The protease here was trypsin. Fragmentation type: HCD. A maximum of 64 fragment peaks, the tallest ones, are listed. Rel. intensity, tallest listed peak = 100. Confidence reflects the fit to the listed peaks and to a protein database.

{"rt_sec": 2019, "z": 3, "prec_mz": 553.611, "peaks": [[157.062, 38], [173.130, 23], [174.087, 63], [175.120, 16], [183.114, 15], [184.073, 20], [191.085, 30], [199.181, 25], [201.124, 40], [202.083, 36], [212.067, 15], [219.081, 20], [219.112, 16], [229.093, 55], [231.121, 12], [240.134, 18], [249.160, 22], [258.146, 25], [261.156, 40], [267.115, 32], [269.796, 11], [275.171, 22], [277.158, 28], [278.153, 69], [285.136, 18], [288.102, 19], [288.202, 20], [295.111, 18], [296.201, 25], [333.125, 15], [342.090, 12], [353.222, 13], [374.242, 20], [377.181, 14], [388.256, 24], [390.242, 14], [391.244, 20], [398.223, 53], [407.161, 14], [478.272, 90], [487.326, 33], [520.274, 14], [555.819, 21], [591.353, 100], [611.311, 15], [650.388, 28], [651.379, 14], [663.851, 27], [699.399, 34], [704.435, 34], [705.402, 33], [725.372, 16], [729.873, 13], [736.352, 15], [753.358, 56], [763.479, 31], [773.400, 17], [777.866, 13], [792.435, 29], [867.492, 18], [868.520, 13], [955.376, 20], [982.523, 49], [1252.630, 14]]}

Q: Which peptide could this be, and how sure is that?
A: NSMSEKDYLLSLMK, confident

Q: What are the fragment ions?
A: y_5 at 591.353, y_4 at 478.272, y_2 at 278.153, a_2 at 174.087, y_8 at 982.523, b_2 at 202.083, y_6 at 704.435, y_11++ at 663.851, y_9++ at 555.819, b_2-H2O at 184.073, y_3 at 391.244, b_8 at 955.376, y_7 at 867.492, b_3 at 333.125, internal KDYL at 520.274, y_4-NH3++ at 231.121

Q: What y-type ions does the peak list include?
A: y2, y3, y4, y5, y6, y7, y8, y9 and y11.

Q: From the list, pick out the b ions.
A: b2, b3 and b8.

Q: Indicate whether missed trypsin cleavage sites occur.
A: 1 (after K6).

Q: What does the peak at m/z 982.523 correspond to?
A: The ion at m/z 982.523 is y_8, corresponding to the last 8 residues (DYLLSLMK), charge 1+.